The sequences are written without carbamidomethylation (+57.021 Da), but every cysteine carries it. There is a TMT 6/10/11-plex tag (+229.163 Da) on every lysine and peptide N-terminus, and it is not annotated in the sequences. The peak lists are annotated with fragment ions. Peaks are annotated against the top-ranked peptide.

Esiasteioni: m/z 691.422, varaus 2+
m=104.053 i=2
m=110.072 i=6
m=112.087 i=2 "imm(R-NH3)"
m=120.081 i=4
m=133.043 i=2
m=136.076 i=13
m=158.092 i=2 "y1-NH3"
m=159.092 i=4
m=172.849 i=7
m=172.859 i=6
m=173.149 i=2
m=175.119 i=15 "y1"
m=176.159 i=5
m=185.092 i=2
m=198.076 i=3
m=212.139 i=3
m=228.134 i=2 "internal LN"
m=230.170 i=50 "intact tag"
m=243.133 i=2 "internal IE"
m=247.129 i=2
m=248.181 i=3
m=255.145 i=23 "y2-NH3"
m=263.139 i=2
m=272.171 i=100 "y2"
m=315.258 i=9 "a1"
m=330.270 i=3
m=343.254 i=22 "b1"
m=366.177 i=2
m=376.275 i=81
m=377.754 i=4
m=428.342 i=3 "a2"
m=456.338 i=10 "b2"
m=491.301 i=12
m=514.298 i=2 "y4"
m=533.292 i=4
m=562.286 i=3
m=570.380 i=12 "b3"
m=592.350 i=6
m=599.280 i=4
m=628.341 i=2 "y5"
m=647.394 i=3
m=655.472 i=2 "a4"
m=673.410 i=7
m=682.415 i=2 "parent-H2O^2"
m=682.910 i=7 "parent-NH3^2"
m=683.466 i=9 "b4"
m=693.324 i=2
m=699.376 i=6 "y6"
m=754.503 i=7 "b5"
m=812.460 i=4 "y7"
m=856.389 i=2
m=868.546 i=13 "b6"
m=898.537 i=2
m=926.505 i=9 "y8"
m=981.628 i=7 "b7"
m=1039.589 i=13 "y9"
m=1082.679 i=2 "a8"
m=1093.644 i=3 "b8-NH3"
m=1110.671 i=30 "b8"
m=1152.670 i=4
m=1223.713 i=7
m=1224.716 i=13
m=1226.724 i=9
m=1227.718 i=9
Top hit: LLNIANIEPR, firm, 99%
Intensity explained: 60%
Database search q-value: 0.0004
Neutral mass: 1380.829 Da
Residues whose order the peaks leave open: none

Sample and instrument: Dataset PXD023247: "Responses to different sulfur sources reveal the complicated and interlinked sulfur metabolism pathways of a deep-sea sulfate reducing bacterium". The biological source of the sample is Oceanidesulfovibrio marinus. Recorded for this sample: run type: fraction series; strain: CS1; material: cells. Proteins were proteolysed with trypsin. The fragmentation method was HCD, and the measurements were made on Q Exactive Plus.